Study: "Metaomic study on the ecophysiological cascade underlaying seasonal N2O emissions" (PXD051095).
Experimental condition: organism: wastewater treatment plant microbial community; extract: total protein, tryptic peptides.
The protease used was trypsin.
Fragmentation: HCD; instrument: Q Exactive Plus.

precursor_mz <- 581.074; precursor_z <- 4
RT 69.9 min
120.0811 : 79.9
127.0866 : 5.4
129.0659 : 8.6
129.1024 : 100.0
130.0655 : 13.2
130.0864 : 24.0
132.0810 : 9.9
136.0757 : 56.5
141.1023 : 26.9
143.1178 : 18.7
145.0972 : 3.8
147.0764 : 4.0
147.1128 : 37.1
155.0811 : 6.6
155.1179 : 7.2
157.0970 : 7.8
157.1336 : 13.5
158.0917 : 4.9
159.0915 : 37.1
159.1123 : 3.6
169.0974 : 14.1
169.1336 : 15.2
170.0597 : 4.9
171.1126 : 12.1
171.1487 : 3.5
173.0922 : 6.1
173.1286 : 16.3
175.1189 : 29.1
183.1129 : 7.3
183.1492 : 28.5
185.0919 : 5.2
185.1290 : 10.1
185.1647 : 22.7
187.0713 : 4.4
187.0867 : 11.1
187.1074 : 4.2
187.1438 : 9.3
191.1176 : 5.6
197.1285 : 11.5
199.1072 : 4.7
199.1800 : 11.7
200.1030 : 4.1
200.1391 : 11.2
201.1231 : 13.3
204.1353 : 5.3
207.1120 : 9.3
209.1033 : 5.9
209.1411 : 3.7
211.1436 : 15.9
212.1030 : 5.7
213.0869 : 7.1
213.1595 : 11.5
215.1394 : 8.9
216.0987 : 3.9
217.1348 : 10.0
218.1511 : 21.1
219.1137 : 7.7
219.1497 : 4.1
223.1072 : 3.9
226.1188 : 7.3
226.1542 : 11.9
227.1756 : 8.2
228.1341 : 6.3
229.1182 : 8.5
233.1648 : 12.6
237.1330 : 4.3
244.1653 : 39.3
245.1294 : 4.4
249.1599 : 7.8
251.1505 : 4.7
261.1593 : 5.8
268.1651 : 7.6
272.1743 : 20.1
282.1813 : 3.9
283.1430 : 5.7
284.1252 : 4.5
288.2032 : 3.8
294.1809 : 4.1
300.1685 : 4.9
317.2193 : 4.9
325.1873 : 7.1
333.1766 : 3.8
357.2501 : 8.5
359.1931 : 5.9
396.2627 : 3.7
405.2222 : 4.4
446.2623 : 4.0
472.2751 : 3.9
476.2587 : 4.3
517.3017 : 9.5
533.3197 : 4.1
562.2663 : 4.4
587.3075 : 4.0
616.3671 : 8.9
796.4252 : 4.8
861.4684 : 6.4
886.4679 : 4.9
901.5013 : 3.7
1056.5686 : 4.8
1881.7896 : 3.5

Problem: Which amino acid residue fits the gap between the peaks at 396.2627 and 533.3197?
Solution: Subtraction gives 137.0570, which matches the residue mass of histidine (H) (137.0589).

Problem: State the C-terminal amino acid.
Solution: Lysine, symbol K.

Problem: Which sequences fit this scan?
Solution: KPAVHATPLNHVGLWIDDLPK
How sure: confident, 99%
Lower-ranked matches: none found

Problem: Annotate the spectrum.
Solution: y1 (147.1128) | y2 (244.1653) | y3 (357.2501) | y4 (472.2751) | y5 (587.3075) | y7 (886.4679) | y9 (1056.5686) | b2 (226.1542) | b4 (396.2627) | b5 (533.3197) | y1-H2O (129.1024) | y1-NH3 (130.0864) | immonium W (159.0915)

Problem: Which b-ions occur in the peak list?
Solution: b2, b4 and b5.

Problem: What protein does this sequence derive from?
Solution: Methylmalonyl-CoA epimerase (ACCUM_0685, A0A5S4ETN7, Candidatus Accumulibacter), residues 74 to 94; it is shared, with other genes numbering 1.

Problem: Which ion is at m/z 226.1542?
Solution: The peak at m/z 226.1542 is the ion b2, which here means the first 2 residues (KP), charge 1+.

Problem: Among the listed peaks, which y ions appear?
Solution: y1, y2, y3, y4, y5, y7 and y9.